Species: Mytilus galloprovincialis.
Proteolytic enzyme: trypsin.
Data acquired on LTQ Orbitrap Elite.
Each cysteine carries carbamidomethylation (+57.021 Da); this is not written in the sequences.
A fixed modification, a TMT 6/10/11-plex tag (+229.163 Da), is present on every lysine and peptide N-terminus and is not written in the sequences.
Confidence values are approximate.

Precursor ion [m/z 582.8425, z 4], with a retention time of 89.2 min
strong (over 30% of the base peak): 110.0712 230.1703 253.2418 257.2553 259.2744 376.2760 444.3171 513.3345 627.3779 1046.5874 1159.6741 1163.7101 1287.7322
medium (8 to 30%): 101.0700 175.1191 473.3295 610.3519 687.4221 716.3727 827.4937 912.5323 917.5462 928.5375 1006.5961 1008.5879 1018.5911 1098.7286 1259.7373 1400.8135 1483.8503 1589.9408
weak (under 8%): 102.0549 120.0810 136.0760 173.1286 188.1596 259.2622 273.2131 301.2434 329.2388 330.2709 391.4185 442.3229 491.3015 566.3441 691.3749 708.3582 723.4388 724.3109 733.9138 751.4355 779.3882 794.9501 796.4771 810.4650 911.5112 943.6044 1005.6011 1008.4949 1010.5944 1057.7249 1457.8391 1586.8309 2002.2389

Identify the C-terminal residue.
K = lysine.

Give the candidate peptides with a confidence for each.
EKSNELQLTSLNHK
Certainty: 0.99
Runners-up: -

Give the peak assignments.
101.0700 = immonium Q | 102.0549 = immonium E | 110.0712 = immonium H | 230.1703 = whole tag | 376.2760 = y1 | 513.3345 = y2 | 610.3519 = y3-NH3 | 627.3779 = y3 | 723.4388 = y4-NH3 | 751.4355 = b9++ | 794.9501 = b10++ | 810.4650 = y5-NH3 | 827.4937 = y5 | 911.5112 = y6-NH3 | 917.5462 = b4 | 928.5375 = y6 | 1018.5911 = a5 | 1046.5874 = b5 | 1159.6741 = b6 | 1259.7373 = a7 | 1287.7322 = b7 | 1400.8135 = b8 | 1483.8503 = b9-H2O

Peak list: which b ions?
b4, b5, b6, b7, b8, b9 and b10.

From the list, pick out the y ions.
y1, y2, y3, y5 and y6.